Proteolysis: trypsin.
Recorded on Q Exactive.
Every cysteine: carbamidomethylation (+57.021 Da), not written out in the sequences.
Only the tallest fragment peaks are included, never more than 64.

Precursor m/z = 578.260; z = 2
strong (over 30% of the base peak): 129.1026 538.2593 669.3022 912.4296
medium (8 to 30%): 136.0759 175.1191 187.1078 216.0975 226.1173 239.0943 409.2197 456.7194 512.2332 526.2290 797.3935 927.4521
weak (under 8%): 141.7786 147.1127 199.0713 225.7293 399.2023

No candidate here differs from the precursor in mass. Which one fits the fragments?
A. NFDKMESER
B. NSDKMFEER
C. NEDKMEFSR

The peptide is NEDKMEFSR (C). Count the b and y ions that match: 1 for A, 1 for B and 8 for C.

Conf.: 99%
Annotation: y(5) = 669.3022; y(7) = 912.4296; y(4) = 538.2593; y(6) = 797.3935; y(3) = 409.2197; y(1) = 175.1191; y(8)-H2O++ = 512.2332; a(2) = 216.0975; y(7)++ = 456.7194; y(6)++ = 399.2023